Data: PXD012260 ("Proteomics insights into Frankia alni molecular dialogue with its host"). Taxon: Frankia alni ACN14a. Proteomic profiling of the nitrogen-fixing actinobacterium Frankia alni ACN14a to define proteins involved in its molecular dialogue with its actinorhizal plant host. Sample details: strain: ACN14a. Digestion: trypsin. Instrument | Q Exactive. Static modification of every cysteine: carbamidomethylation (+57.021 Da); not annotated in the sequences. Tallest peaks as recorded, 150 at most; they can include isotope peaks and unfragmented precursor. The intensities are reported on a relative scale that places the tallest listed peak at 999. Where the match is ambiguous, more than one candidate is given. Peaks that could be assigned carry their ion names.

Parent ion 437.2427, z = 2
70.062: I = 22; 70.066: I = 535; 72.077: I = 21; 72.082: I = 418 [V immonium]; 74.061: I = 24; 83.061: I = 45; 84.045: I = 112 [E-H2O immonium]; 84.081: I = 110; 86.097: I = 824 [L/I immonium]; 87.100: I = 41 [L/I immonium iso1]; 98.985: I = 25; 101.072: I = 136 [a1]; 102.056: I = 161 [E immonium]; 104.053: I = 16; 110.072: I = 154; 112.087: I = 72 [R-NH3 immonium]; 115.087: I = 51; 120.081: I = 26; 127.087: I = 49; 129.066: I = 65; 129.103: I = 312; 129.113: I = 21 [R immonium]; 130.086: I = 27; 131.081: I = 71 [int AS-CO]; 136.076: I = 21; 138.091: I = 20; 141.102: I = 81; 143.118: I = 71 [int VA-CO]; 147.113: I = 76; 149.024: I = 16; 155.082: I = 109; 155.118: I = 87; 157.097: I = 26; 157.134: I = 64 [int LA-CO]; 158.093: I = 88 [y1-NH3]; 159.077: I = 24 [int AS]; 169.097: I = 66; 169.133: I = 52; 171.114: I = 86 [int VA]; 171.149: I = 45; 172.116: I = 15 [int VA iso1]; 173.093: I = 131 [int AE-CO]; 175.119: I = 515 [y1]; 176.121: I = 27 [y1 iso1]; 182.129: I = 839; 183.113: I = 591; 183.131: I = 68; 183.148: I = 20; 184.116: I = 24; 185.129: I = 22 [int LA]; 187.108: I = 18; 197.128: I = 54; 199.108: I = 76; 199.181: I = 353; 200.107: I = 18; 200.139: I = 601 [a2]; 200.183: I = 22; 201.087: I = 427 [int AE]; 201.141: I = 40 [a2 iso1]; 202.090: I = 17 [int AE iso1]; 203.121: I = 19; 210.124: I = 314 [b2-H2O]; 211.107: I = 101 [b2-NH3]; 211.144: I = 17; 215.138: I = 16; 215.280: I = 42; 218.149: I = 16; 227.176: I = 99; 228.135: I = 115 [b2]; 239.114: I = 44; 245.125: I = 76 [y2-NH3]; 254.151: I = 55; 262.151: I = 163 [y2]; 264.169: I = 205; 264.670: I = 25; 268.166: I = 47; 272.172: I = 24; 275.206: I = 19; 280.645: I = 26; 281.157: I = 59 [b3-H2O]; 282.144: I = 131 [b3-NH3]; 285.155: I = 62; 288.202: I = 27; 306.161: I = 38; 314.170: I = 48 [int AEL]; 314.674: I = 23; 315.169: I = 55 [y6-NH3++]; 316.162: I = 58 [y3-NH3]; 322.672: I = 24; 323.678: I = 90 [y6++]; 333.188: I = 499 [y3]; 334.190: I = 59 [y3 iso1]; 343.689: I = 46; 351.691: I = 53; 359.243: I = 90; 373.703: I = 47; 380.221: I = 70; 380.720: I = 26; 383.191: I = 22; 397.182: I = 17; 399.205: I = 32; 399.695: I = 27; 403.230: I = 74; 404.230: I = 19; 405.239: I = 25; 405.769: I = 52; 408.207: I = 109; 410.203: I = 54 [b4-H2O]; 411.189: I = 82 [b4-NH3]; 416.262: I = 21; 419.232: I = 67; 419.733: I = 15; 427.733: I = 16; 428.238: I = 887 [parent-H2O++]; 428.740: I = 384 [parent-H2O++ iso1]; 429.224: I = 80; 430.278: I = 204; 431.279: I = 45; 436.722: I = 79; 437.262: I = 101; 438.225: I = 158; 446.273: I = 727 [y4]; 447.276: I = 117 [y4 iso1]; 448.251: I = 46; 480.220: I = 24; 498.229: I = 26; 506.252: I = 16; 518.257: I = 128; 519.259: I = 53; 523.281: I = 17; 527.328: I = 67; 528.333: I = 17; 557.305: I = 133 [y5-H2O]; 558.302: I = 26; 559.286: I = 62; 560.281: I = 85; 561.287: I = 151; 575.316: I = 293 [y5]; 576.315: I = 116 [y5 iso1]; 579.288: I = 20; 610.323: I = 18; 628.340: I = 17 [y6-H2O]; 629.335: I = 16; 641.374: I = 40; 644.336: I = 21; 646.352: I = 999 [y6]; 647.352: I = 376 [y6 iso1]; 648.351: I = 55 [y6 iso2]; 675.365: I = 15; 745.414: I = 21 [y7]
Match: QVAELASR 99%
Modified residues: none
Mass error: -0.8 ppm
Share of listed intensity explained: 58%
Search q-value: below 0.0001
Source protein: Transcriptional regulator (FRAAL4602, Q0RGZ1)
Location: 120-127
Observed mass: 872.471 Da
Order taken from the database: none